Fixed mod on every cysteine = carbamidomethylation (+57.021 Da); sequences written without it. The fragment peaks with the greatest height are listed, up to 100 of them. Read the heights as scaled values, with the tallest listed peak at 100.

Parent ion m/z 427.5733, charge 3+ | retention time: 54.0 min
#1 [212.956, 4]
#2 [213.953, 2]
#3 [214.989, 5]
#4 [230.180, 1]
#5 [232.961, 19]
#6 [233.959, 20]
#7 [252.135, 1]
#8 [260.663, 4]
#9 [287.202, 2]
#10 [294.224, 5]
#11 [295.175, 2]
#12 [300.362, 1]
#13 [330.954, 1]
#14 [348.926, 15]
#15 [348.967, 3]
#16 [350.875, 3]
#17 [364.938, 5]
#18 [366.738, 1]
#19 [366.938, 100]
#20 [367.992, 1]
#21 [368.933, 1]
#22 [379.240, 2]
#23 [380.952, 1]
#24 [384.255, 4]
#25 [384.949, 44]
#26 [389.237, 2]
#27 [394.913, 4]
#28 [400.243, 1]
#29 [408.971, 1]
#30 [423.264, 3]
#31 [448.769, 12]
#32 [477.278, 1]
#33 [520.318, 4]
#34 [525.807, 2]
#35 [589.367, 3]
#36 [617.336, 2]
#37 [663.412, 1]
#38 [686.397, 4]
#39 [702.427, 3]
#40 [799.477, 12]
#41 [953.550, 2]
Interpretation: K(+4.03)PGPPLS(+79.97)PEIR(+6.02) (prob. 99%)
Chemical formula: C48[13C]6H88[2H]4N15O18P
Source protein: Chromosome alignment-maintaining phosphoprotein 1 (CHAMP1, Q96JM3)
Residues: 421-431
Organism: Homo sapiens
Assignments: 230.18 b2, 252.14 internal-PGP, 260.66 y4++, 287.20 b3, 294.22 y2, 295.18 y5-H3PO4++, 384.26 b4, 394.91 precursor-H3PO4+++, 400.24 y7-H3PO4++, 423.26 y3, 448.77 y8-H3PO4++, 477.28 y9-H3PO4++, 520.32 y4, 525.81 y10-H3PO4++, 663.41 b7-H3PO4, 702.43 y6-H3PO4, 799.48 y7-H3PO4, 953.55 y9-H3PO4

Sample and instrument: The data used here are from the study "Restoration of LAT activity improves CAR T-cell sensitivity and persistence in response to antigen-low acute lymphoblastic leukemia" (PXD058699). The sample comes from Homo sapiens. Sample details: strain: Jurkat (CD22BBz CAR clone) co-incubated with NALM6; material: cells; time: 15 min co-incubation; extract: phosphopeptides (TiO2 and Fe-NTA enrichment); fraction: high pH fraction 11. The peptides result from digestion with trypsin. MS2 spectra: HCD, acquired on Q Exactive HF-X.